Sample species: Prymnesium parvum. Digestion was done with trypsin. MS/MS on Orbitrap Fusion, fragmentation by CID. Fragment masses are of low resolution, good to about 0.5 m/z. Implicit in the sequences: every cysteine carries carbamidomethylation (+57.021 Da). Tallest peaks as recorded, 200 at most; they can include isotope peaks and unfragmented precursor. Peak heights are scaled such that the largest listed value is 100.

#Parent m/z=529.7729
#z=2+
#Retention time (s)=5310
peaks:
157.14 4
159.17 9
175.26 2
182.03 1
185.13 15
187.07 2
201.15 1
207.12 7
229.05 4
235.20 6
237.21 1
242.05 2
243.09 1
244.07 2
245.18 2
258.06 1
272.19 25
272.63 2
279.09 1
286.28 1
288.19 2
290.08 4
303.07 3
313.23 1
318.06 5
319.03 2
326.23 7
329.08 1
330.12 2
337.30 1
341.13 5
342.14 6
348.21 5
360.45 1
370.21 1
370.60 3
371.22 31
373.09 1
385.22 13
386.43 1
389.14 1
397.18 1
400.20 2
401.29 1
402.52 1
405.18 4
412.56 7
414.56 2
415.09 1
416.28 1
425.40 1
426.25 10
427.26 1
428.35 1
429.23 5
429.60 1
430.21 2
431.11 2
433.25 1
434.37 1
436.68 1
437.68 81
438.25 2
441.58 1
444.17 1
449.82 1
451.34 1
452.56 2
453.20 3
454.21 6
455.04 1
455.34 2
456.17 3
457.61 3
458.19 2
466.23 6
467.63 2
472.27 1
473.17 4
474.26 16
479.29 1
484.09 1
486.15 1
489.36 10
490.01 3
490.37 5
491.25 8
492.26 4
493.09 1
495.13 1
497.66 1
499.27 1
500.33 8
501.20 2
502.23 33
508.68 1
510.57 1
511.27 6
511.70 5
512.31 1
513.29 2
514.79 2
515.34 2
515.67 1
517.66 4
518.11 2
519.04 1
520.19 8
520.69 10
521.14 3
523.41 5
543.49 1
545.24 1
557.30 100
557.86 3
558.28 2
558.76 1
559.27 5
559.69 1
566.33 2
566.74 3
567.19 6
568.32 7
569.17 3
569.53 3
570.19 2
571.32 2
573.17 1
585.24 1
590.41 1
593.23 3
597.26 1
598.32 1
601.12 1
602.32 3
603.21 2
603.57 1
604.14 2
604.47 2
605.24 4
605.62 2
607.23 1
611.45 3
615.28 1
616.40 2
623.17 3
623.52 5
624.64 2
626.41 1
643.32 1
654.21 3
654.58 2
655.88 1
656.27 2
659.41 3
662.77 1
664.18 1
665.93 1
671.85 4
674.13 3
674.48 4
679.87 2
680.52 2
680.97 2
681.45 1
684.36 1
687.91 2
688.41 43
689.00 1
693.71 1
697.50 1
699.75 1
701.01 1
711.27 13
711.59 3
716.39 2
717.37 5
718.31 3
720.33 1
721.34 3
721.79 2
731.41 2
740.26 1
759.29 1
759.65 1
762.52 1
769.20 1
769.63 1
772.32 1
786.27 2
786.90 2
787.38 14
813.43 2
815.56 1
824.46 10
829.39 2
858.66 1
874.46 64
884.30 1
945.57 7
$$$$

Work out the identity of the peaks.
272.19  y2 +PR
385.22  y3 +L
500.33  y4 +D
557.30  y5 +G
688.41  y6 +M
874.46  y7 +W
437.68  y7^2
945.57  y8 +A
185.13  b2 +IA
371.22  b3 +W
502.23  b4 +M
559.27  b5 +G
787.38  b7 +DL
474.26  a4
520.69  precursor-H2O^2
159.17  Imm-W
501.20  y4 M+1

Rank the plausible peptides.
IAWMGDLPR
Match confidence: very high

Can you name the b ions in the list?
b2, b3, b4, b5 and b7.